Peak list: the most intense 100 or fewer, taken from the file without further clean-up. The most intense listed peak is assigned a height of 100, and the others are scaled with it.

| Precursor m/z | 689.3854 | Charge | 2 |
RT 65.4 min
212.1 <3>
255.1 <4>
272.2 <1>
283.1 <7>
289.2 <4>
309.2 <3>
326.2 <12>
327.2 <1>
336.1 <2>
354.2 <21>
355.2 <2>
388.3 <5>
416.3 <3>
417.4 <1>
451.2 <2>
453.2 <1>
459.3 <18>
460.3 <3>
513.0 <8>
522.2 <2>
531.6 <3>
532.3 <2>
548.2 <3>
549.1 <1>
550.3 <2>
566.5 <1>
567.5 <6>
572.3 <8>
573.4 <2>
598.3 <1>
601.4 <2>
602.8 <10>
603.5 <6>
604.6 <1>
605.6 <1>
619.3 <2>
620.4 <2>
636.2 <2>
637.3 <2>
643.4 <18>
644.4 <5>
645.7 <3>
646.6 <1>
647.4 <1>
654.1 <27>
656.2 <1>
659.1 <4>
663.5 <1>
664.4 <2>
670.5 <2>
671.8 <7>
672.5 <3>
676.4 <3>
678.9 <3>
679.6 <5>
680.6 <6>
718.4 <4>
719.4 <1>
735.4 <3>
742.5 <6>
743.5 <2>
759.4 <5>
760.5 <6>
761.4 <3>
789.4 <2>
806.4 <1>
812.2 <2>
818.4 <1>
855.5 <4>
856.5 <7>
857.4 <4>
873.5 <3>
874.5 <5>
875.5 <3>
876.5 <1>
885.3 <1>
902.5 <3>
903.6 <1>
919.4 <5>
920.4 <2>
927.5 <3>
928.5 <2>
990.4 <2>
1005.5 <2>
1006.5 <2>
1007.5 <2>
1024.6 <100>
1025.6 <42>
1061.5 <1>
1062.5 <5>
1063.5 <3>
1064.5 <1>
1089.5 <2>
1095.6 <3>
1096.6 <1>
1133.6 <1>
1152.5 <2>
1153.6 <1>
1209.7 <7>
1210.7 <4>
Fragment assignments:
- a4, 255.1
- b4, 283.1
- y2, 289.2
- a5, 326.2
- b5-H2O, 336.1
- b5, 354.2
- b5 M+1, 355.2
- y3, 388.3
- y4, 459.3
- y4 M+1, 460.3
- y5, 572.3
- y5 M+1, 573.4
- b8-NH3, 619.3
- b8, 636.2
- y6, 643.4
- y6 M+1, 644.4
- y14²⁺, 654.1
- b9-NH3, 718.4
- b9-NH3 M+1, 719.4
- b9, 735.4
- y7, 742.5
- y7 M+1, 743.5
- b10-NH3, 789.4
- y8, 856.5
- y8 M+1, 857.4
- b11-NH3, 902.5
- b11-NH3 M+1, 903.6
- y9, 927.5
- y9 M+1, 928.5
- y10-NH3, 1007.5
- y10, 1024.6
- y10 M+1, 1025.6
- b13, 1089.5
- y11, 1095.6
- y11 M+1, 1096.6
- y13, 1209.7
- y13 M+1, 1210.7
Call: APGGAPANVAIAVNR
Confidence: high, 99%
Modified residues: none | Calculated monoisotopic mass: 1376.7524 Da | Explained intensity: 66% | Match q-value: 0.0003 | Protein match: fructokinase (KIW84_057973, A0A9D4X4P7) | Observed mass: 1376.756 Da | Residues whose order the peaks leave open: N14-R15

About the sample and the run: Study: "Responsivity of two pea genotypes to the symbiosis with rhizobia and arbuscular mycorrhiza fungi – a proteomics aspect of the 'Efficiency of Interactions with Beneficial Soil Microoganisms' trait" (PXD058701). Source organism: Lathyrus oleraceus. The study compares root proteome responses of a highly symbiotically responsive pea genotype (k-8274) and a low-responsive genotype (k-3358) grown in non-sterile soil. Plants were left uninoculated, given mineral nitrogen, inoculated with rhizobia, or co-inoculated with rhizobia and arbuscular mycorrhizal fungi, and roots were harvested after four weeks. This deposit holds only a subset of runs (control and rhizobia plus AMF). Experimental condition: strain: k-3358 (low responsive); material: root; treatment: non-inoculated control; time: 4 weeks growth; medium: non-sterile soil. The protein sample was treated with trypsin for digestion. MS2 spectra: CID, acquired on LTQ Orbitrap. Expect fragment mass errors of up to 0.5 m/z.